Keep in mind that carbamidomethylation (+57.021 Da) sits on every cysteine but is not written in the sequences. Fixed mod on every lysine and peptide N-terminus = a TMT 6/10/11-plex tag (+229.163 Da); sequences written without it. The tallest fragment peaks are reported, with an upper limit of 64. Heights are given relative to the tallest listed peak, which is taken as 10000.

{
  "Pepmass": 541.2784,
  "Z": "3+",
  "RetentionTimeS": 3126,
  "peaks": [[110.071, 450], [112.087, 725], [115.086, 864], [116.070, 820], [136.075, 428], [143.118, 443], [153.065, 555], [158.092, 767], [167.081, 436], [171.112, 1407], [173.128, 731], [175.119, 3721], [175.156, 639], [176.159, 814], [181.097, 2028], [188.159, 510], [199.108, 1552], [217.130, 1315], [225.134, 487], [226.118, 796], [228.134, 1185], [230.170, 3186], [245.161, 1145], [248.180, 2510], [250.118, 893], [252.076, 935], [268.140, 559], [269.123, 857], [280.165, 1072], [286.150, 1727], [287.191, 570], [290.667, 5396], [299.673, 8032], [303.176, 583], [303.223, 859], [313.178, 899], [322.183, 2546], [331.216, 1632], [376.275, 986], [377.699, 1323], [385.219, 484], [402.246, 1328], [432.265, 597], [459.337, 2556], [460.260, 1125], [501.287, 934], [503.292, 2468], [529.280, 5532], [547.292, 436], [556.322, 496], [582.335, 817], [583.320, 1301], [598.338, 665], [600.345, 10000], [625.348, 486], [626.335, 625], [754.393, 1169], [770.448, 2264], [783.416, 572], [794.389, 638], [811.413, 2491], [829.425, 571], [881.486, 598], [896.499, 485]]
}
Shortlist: {"TES[Phospho]PQGLPTVQR": "99%"}
Calculated mass: 1620.8075 Da
Error: +3.6 ppm
Share of listed intensity explained: 54%
Bond coverage: 8 of 11
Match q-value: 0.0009
Protein match: Zinc finger protein 40 (HIVEP1, P15822)
Observed mass: 1620.813 Da
Identified fragments:
| m/z | ion |
|---|---|
| 112.087 | imm R-NH3 |
| 143.118 | int GL-CO |
| 158.092 | y1-NH3 |
| 171.112 | int GL |
| 175.119 | y1 |
| 181.097 | int PT-H2O |
| 199.108 | int PT |
| 226.118 | int PQ |
| 228.134 | int VQ |
| 230.170 | tag ion |
| 286.150 | y2-NH3 |
| 303.176 | y2 |
| 303.223 | a1 |
| 331.216 | b1 |
| 385.219 | y3-NH3 |
| 402.246 | y3 |
| 432.265 | a2 |
| 460.260 | b2 |
| 503.292 | y4 |
| 529.280 | b3-H3PO4 |
| 582.335 | y5-H2O |
| 583.320 | y5-NH3 |
| 600.345 | y5 |
| 626.335 | b4-H3PO4 |
| 754.393 | b5-H3PO4 |
| 770.448 | y7 |
| 811.413 | b6-H3PO4 |
| 881.486 | y8-NH3 |

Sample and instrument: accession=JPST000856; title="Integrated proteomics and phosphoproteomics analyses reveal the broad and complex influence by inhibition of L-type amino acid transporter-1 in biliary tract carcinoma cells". Organism of origin: Homo sapiens. Sample conditions: strain: KKU-100; material: biliary tract cancer cells; extract: IMAC phosphopeptide enrichment. The peptides result from digestion with trypsin. Instrument = Q Exactive.